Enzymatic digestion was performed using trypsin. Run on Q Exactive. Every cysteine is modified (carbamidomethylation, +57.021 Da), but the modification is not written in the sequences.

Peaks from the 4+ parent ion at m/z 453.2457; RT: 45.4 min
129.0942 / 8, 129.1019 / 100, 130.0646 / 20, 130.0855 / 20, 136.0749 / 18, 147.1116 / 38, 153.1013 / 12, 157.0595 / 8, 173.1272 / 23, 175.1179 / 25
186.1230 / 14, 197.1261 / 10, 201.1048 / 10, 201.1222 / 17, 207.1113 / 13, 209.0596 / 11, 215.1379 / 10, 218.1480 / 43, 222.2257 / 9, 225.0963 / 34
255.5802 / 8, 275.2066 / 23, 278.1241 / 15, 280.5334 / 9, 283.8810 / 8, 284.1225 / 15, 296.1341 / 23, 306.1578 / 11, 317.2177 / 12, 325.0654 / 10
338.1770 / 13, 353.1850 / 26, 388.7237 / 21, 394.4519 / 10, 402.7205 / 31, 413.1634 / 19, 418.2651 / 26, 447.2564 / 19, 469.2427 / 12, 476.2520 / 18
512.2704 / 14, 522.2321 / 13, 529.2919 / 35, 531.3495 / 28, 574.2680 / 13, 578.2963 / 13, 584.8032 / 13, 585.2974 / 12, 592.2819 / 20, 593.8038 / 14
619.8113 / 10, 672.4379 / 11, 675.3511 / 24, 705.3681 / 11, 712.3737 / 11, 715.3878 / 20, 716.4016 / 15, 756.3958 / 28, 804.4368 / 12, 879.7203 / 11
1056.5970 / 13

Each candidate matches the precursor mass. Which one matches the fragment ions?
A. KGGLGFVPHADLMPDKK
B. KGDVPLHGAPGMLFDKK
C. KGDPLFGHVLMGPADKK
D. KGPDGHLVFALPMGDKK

D
Per candidate, the matched b and y ions number 4 for A, 5 for B, 6 for C and 13 for D.

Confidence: 99%
Labelled peaks: 129.1019 y1-H2O, 130.0855 y1-NH3, 147.1116 y1, 186.1230 b2, 275.2066 y2, 338.1770 y6++, 353.1850 b7++, 402.7205 b8++, 447.2564 y4, 476.2520 b9++, 574.2680 b6-H2O, 578.2963 y5, 592.2819 b6, 675.3511 y6, 705.3681 b7, 804.4368 b8
Probably co-isolated: LGKPADEILTVAK/3 at m/z 452.27, with 218.1480 y2, 317.2177 y3, 418.2651 y4, 531.3495 y5, 1056.5970 y10